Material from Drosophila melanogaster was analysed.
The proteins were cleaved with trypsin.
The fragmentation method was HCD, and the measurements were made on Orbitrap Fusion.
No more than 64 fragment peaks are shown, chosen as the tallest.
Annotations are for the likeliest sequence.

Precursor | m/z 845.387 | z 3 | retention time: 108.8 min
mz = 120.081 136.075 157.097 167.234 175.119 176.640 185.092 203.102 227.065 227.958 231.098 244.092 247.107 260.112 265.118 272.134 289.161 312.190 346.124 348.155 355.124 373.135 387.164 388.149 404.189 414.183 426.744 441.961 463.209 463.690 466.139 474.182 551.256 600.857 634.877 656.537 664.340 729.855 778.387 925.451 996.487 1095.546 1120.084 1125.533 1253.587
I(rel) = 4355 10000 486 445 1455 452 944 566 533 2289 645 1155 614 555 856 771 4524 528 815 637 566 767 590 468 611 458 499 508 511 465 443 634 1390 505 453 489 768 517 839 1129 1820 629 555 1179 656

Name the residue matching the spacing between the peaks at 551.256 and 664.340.
gap=113.084; residue=leucine or isoleucine (L/I); residue mass=113.084

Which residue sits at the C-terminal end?
R, arginine.

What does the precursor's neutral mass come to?
The value is 2533.139 Da, the product of (m/z − 1.00728) and 3.

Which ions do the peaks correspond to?
mz,ion
175.119,y(1) +R
289.161,y(2) +N
404.189,y(3) +D
551.256,y(4) +F
664.340,y(5) +L
778.387,y(6) +N
925.451,y(7) +F
996.487,y(8) +A
1125.533,y(9) +E
1253.587,y(10) +Q
185.092,b(2) +[Acetyl]-AA
348.155,b(3) +Y
272.134,y(2)-NH3
387.164,y(3)-NH3
157.097,a(2)
203.102,internal TE-CO
231.098,internal TE
244.092,internal DQ
247.107,internal YT-H2O
265.118,internal YT
346.124,internal TED
355.124,internal EDQ-H2O
373.135,internal EDQ
474.182,internal TEDQ
120.081,Imm-F
136.075,Imm-Y

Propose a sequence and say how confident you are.
[Acetyl]-AAYTEDQLAEFQEAFNLFDNR
Conf.: high, 99%
Alternatives: none